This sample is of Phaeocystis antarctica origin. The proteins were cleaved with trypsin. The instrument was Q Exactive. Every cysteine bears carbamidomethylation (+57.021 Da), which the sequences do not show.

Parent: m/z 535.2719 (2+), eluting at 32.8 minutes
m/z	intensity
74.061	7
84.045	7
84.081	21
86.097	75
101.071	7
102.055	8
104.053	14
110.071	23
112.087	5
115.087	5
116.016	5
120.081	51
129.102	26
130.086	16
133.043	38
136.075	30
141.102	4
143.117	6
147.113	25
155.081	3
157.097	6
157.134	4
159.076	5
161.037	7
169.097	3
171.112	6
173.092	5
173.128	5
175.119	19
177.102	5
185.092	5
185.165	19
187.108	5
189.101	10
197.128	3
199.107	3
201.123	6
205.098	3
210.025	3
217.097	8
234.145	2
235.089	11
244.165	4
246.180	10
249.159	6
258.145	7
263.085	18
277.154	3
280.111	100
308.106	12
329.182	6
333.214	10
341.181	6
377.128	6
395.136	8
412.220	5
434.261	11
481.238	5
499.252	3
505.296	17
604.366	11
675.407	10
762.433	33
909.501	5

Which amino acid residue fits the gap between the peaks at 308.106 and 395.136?
Gap: 87.030 | Match: serine (S) | Residue mass: 87.032

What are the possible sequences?
  CFSAVATSVK: 0.99

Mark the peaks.
74.06 immonium T | 84.08 immonium K-NH3 | 120.08 immonium F | 129.10 y1-H2O | 130.09 y1-NH3 | 133.04 a1 | 143.12 internal AV-CO | 147.11 y1 | 155.08 internal AT-H2O | 159.08 internal SA | 169.10 internal SV-H2O | 171.11 internal AV | 173.09 internal AT | 187.11 internal SV | 246.18 y2 | 258.15 internal SAV | 280.11 a2 | 308.11 b2 | 329.18 internal SAVA | 333.21 y3 | 377.13 b3-H2O | 395.14 b3 | 434.26 y4 | 505.30 y5 | 604.37 y6 | 675.41 y7 | 762.43 y8 | 909.50 y9

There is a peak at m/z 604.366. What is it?
That's y6 at m/z 604.366, in other words the last 6 residues (VATSVK), charge 1+.